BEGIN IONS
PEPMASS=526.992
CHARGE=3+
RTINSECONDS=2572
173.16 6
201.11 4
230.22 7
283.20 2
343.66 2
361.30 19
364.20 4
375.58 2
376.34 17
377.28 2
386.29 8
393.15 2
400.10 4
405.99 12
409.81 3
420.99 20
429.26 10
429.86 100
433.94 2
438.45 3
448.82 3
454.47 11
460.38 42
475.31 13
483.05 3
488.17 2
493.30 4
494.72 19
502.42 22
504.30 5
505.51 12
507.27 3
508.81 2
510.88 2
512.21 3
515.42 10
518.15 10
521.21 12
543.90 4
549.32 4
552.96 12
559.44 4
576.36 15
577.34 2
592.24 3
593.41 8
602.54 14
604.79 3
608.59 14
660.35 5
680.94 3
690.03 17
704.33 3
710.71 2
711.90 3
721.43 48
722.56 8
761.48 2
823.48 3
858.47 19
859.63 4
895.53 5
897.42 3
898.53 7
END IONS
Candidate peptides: {"SIYK[TMT6plex]PGQTVK[TMT6plex]": "near certain"}
Modified residues: a TMT 6/10/11-plex tag on K4 and a TMT 6/10/11-plex tag on K10 | Formula: C67[13C]8H125N15[15N]2O19 | Monoisotopic mass: 1577.9547 Da | Protein: Alpha-2-macroglobulin (A2M, P01023) | Residues: 136-145 | Species: Homo sapiens | Neutral mass: 1577.954 Da
Fragment matches: 429.86: y6²⁺, 721.43: b4, 460.38: y8³⁺, 502.42: b7²⁺, 361.30: b4²⁺, 858.47: y6, 376.34: y1, 690.03: y8²⁺, 576.36: y3, 608.59: y7²⁺, 602.54: b9²⁺, 475.31: y2, 552.96: b8²⁺, 521.21: parent-H2O³⁺, 405.99: y7³⁺, 429.26: b6-H2O²⁺, 722.56: b4 isotope, 173.16: a2, 859.63: y6 isotope, 201.11: b2, 364.20: b3, 409.81: b5²⁺, 577.34: y3 isotope, 761.48: y5, 377.28: y1 isotope

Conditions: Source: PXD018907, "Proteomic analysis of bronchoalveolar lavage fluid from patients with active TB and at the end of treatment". Sample from Homo sapiens. Recorded for this sample: material: bronchoalveolar lavage fluid supernatant; mixed groups: active TB pretreatment and end of treatment in one TMT set; extract: albumin and IgG depleted, C18 StageTip fractionated peptides; fraction: fraction 6. Proteins were cut into peptides with trypsin. Tandem mass spectra were obtained on Orbitrap Fusion Lumos by means of CID fragmentation. Fragment m/z values are accurate only to about 0.5.